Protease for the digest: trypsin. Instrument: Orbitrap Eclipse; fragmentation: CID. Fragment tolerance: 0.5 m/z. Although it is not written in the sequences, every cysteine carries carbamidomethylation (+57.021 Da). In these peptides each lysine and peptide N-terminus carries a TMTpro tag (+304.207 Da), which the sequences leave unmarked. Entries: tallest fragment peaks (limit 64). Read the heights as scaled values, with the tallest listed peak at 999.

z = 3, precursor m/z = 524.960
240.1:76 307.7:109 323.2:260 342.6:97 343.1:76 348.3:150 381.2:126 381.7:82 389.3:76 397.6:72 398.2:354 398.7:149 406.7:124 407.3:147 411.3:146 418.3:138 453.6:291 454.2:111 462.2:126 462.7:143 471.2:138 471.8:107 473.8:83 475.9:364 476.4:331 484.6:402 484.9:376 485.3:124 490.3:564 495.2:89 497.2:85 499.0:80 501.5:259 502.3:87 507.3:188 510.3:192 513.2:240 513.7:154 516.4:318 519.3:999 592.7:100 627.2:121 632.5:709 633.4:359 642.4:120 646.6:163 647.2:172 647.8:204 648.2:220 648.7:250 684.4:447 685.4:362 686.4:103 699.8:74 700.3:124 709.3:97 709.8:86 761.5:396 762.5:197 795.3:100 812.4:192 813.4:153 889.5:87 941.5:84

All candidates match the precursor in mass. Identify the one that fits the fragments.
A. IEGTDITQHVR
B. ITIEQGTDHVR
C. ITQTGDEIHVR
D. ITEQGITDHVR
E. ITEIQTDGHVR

B, namely ITIEQGTDHVR. Count the b and y ions that match: 5 for A, 14 for B, 5 for C, 6 for D and 11 for E.

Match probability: 99%
Explained peaks:
ion	m/z
b3	632.5
y6	684.4
b4	761.5
b3 isotope	633.4
b4 isotope	762.5
y7	812.4
y3	411.3
b1	418.3
y8^2	471.2
y7^2	406.7
y6^2	342.6
b5	889.5
y8	941.5
b6^2	473.8
b10^2	699.8
y7-H2O^2	397.6